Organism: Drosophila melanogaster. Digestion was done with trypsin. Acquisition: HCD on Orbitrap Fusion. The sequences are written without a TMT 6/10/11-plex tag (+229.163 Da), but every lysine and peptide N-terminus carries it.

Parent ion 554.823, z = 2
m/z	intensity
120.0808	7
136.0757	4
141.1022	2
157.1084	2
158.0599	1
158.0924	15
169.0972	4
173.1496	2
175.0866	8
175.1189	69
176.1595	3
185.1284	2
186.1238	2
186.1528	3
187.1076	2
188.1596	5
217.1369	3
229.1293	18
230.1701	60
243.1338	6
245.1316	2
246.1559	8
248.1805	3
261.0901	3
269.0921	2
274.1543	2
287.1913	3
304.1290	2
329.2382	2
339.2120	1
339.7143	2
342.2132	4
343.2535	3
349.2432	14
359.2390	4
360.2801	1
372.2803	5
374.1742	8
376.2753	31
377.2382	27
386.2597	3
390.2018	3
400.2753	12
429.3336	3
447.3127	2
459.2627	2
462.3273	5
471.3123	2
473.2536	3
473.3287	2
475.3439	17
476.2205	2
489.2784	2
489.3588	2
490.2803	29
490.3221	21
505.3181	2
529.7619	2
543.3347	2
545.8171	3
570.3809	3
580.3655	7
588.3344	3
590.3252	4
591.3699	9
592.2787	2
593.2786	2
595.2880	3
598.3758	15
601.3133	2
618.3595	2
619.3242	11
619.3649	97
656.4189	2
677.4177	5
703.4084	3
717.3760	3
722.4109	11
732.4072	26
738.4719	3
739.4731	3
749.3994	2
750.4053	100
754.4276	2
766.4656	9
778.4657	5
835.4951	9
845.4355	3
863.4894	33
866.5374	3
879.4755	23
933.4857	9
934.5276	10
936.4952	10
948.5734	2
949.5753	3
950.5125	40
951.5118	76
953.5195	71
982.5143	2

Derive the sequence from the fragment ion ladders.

The precursor at m/z 554.823, charge 2+, has a neutral mass of 1107.631 Da.

Reading from the C-terminal end, the y series starts at water plus a proton (19.018):
y1 175.1189: +156.1011 = R
y2 246.1559: +71.0370 = A
y3 359.2390: +113.0831 = L/I
y4 490.2803: +131.0413 = M
y5 619.3242: +129.0439 = E
y6 732.4072: +113.0830 = L/I
MH+ exceeds the last y ion by 376.23, corresponding to F with the terminal +229.16

The b-ion series, read from the N-terminus, with a start of 1.007 (one proton):
b1 377.2382: +376.2309 = F with the terminal +229.16
b2 490.3221: +113.0839 = L/I
b3 619.3649: +129.0428 = E
b4 750.4053: +131.0404 = M
b5 863.4894: +113.0841 = L/I
b6 934.5276: +71.0382 = A
Last b ion to whole peptide (MH+, less water): 156.10 = R

The peptide comes out as FLEMIAR, calculated mass 1107.631 Da. Caveat: nothing in these steps tells L from I.

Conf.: high, 99%
Fragment assignments:
* 120.0808 = imm F
* 157.1084 = y1-H2O
* 158.0924 = y1-NH3
* 175.1189 = y1
* 185.1284 = internal-IA
* 217.1369 = internal-MI-CO
* 229.1293 = y2-NH3
* 230.1701 = tag ion
* 243.1338 = internal-LE
* 245.1316 = internal-MI
* 246.1559 = y2
* 261.0901 = internal-EM
* 342.2132 = y3-NH3
* 349.2432 = a1
* 359.2390 = y3
* 374.1742 = internal-LEM
* 377.2382 = b1
* 462.3273 = a2
* 473.2536 = y4-NH3
* 490.2803 = y4
* 490.3221 = b2
* 545.8171 = precursor-H2O^2+
* 591.3699 = a3
* 601.3133 = y5-H2O
* 619.3242 = y5
* 619.3649 = b3
* 722.4109 = a4
* 732.4072 = y6
* 750.4053 = b4
* 835.4951 = a5
* 863.4894 = b5
* 934.5276 = b6